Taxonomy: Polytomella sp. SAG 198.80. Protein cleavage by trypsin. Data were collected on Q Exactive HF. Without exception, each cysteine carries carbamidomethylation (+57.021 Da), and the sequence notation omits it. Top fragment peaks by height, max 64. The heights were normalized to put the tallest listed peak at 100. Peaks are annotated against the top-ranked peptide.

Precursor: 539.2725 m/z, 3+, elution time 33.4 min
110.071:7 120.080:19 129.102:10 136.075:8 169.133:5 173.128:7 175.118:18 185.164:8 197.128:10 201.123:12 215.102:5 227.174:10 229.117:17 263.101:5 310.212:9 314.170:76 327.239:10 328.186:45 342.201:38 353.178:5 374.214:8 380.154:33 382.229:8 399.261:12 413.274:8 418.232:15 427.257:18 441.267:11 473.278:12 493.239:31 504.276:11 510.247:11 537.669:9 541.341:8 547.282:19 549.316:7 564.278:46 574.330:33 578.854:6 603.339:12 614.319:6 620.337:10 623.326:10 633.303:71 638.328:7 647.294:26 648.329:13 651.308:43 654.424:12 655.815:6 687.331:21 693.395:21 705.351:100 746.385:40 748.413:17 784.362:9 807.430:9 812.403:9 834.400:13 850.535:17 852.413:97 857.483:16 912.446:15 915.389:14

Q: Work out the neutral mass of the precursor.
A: 1614.796 Da, where the mass equals 3 times (m/z − 1.00728).

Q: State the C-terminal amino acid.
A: R, arginine.

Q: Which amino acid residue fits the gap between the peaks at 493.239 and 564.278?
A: The gap equals 71.039 and corresponds to alanine (A), which has a residue mass of 71.037.

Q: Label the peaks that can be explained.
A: y6+ at 705.351; y7+ at 852.413; b6-H2O+ at 633.303; b5+ at 564.278; b6+ at 651.308; b7-H2O+ at 746.385; b3+ at 380.154; b4+ at 493.239; y4+ at 547.282; imm F at 120.080; y1+ at 175.118; y5+ at 648.329; y7-H2O+ at 834.400; SI internal at 201.123; SI-CO internal at 173.128; imm H at 110.071; y6++ at 353.178; a2+ at 215.102

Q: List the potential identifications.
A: [Acetyl]-AEHLASIFGTEKDR (confidence 99%)

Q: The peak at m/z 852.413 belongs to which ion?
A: m/z 852.413 = y7+; the last 7 residues (FGTEKDR), charge 1+.